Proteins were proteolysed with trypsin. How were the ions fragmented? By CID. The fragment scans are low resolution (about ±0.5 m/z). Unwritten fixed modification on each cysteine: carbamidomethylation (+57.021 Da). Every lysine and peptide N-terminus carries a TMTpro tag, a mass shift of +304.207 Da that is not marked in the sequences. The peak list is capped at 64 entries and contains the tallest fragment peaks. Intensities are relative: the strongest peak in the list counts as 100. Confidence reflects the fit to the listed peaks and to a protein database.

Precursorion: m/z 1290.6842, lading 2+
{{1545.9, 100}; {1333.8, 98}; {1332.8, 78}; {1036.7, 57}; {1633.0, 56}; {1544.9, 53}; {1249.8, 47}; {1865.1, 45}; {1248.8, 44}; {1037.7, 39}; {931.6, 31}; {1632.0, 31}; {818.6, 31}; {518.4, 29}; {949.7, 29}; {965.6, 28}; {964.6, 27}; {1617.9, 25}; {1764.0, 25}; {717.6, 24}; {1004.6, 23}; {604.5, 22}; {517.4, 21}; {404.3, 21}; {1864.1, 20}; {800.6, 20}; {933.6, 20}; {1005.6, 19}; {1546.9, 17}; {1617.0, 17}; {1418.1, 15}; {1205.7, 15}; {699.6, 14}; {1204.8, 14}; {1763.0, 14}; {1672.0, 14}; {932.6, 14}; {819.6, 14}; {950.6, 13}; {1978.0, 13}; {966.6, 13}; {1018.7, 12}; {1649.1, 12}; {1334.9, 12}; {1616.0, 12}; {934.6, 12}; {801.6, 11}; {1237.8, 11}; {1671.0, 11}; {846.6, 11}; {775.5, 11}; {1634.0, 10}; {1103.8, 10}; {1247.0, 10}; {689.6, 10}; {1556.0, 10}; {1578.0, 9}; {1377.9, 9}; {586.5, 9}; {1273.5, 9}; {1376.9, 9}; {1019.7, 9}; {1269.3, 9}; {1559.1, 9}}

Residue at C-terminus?
R, that is, arginine.

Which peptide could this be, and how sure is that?
VLSLTMSPDGATVASAAADETLR (99%)

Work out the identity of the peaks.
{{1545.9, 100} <?>; {1333.8, 98} <?>; {1332.8, 78} <y(14)+>; {1036.7, 57} <b(7)+>; {1633.0, 56} <?>; {1544.9, 53} <y(16)+>; {1249.8, 47} <?>; {1865.1, 45} <?>; {1248.8, 44} <b(9)+>; {1037.7, 39} <b(7)+ iso1>; {931.6, 31} <b(6)-H2O+>; {1632.0, 31} <y(17)+>; {818.6, 31} <b(5)+>; {518.4, 29} <y(4)+>; {949.7, 29} <b(6)+>; {965.6, 28} <?>; {964.6, 27} <?>; {1617.9, 25} <?>; {1764.0, 25} <?>; {717.6, 24} <b(4)+>; {1004.6, 23} <y(10)+>; {604.5, 22} <b(3)+>; {517.4, 21} <b(2)+>; {404.3, 21} <b(1)+>; {1864.1, 20} <?>; {800.6, 20} <b(5)-H2O+>; {933.6, 20} <y(9)+>; {1005.6, 19} <y(10)+ iso1>; {1546.9, 17} <?>; {1617.0, 17} <?>; {1418.1, 15} <?>; {1205.7, 15} <?>; {699.6, 14} <b(4)-H2O+>; {1204.8, 14} <y(12)+>; {1763.0, 14} <y(18)+>; {1672.0, 14} <?>; {932.6, 14} <b(6)-H2O+ iso1>; {819.6, 14} <b(5)+ iso1>; {950.6, 13} <b(6)+ iso1>; {1978.0, 13} <?>; {966.6, 13} <?>; {1018.7, 12} <b(7)-H2O+>; {1649.1, 12} <?>; {1334.9, 12} <?>; {1616.0, 12} <?>; {934.6, 12} <y(9)+ iso1>; {801.6, 11} <b(5)-H2O+ iso1>; {1237.8, 11} <?>; {1671.0, 11} <?>; {846.6, 11} <y(8)+>; {775.5, 11} <y(7)+>; {1634.0, 10} <?>; {1103.8, 10} <?>; {1247.0, 10} <?>; {689.6, 10} <a(4)+>; {1556.0, 10} <?>; {1578.0, 9} <?>; {1377.9, 9} <b(11)+ iso1>; {586.5, 9} <b(3)-H2O+>; {1273.5, 9} <?>; {1376.9, 9} <b(11)+>; {1019.7, 9} <b(7)-H2O+ iso1>; {1269.3, 9} <?>; {1559.1, 9} <?>}

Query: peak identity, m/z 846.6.
The ion y(8)+ gives the peak at m/z 846.6; it corresponds to the last 8 residues (AAADETLR), charge 1+.

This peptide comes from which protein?
Cell division cycle protein 20 homolog (CDC20, Q12834), residues 446 to 468.

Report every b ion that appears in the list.
b1, b2, b3, b4, b5, b6, b7, b9 and b11.